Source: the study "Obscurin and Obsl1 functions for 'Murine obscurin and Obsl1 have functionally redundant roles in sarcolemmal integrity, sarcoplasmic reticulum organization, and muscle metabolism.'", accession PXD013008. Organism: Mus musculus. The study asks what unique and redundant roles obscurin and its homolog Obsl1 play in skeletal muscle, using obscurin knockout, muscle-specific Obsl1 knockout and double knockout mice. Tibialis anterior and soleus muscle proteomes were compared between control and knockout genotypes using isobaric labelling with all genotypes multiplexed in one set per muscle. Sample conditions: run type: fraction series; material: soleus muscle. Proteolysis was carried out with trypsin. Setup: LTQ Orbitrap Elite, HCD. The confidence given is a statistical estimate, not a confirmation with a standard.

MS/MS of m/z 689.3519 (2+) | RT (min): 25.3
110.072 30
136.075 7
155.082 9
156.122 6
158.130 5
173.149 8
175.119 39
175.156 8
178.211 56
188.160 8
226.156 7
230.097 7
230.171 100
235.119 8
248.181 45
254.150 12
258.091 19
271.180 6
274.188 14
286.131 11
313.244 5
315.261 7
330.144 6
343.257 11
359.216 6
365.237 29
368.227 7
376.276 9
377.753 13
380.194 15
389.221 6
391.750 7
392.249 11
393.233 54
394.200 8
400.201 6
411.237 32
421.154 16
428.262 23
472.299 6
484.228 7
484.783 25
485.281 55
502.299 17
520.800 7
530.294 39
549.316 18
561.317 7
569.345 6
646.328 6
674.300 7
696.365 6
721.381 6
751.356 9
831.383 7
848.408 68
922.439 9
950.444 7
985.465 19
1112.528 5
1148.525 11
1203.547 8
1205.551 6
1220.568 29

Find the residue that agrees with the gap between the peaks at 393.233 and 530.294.
The match is histidine (H): gap 137.061, residue mass 137.059.

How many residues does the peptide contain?
Length: 9 residues.

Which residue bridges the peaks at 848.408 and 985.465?
The residue mass of histidine (H) is 137.059, which matches the gap of 137.057.

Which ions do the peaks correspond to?
immonium H 110.07
immonium Y 136.08
y1 175.12
intact tag 230.17
int. PGV 254.15
y2 274.19
a1 365.24
b1 393.23
y4-NH3 411.24
int. PC[+57.0215]Y 421.15
y4 428.26
a2 502.30
b2 530.29
int. PC[+57.0215]YPGV 674.30
y6 751.36
y7-NH3 831.38
y7 848.41
a5 922.44
b5 950.44
y8 985.47

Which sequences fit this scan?
[+229.1629]-YHPC[+57.0215]YPGVR - 99%